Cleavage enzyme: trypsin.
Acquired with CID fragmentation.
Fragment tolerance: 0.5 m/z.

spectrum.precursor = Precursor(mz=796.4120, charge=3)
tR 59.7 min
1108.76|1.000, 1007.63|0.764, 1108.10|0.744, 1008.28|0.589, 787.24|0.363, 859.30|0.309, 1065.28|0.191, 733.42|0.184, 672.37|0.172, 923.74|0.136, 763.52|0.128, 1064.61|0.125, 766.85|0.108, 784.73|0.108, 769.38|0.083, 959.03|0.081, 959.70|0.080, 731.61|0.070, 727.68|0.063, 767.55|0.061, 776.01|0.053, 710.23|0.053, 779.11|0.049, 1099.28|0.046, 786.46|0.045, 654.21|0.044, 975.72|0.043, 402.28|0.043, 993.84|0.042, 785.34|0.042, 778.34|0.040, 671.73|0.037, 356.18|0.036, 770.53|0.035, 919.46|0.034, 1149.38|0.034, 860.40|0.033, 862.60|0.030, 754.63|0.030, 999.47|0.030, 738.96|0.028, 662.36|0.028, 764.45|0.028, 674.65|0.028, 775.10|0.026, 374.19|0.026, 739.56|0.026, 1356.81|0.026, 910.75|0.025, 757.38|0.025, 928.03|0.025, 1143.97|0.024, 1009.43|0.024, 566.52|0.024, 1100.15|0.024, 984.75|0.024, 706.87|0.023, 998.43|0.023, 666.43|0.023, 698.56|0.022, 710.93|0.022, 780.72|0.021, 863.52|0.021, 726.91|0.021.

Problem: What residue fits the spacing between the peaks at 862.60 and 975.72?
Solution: That is a gap of 113.12, so it matches leucine or isoleucine (L/I) (residue mass 113.08).

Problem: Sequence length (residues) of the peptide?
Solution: The peptide has 23 residues.

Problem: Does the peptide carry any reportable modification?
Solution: Yes, the peptide is modified: oxidation on M18.

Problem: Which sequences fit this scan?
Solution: TASNPAEIAANTDRIVTM[Oxidation]LPASK (prob. 99%)

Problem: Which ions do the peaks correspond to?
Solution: {"356.18": "b(4)-H2O", "374.19": "b(4)", "402.28": "y(4)", "662.36": "y(6)", "672.37": "y(19) 3+", "674.65": "y(12) 2+", "706.87": "b(14) 2+", "731.61": "y(13) 2+", "733.42": "y(21)-H2O 3+ or y(21)-NH3 3+", "763.52": "y(7) or b(15) 2+", "766.85": "y(14) 2+", "859.30": "y(16) 2+", "862.60": "y(8)", "923.74": "y(17) 2+", "959.03": "y(18) 2+", "975.72": "y(9)", "1007.63": "y(19) 2+", "1064.61": "y(20) 2+", "1108.10": "y(21) 2+"}

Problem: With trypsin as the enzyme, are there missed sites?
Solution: Yes, 1: after R14.

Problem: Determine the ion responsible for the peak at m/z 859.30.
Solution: m/z 859.30, ion y(16) 2+, the last 16 residues (IAANTDRIVTMLPASK), charge 2+.

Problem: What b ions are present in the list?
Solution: b4 and b14.